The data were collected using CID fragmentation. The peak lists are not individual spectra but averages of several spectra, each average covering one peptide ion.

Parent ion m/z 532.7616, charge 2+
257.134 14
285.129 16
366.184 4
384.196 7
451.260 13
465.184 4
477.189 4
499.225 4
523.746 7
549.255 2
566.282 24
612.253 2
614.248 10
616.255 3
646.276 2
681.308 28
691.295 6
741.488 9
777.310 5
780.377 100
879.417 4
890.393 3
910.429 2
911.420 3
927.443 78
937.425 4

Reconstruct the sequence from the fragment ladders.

Precursor at m/z 532.7616 and 2+, hence neutral mass 1063.509 Da.

y series (read from the C-terminus; start 19.018, water plus a proton):
y? 451.260: +432.242 = an unresolved gap
y? 566.282: +115.022 = D
y? 681.308: +115.026 = D
y? 780.377: +99.069 = V
y? 927.443: +147.066 = F
MH+ - last y ion: 137.07 = H

For the b series, read from the N-terminus and start from a proton (1.007):
b2 285.129: +284.122 = a mass that would fit F + H
b3 384.196: +99.067 = V
b4 499.225: +115.029 = D
b5 614.248: +115.023 = D
b6 777.310: +163.062 = Y
b7 890.393: +113.083 = L/I
Between the last b ion and the whole peptide (MH+ - H2O): 156.11 = R

Assigned peptide HFVDDYLR, theoretical mass 1063.509 Da. Note that the steps do not separate L from I.

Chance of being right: 0.99
Identified fragments: y3 451.26 | y4 566.28 | y5 681.31 | y6 780.38 | y7 927.44 | b2 285.13 | b3 384.20 | b4 499.23 | b5 614.25 | b6 777.31 | b7 890.39 | y4-NH3 549.26 | y7-NH3 910.43 | b3-H2O 366.18 | a2 257.13 | p-H2O(2+) 523.75 | internal-FVDD 477.19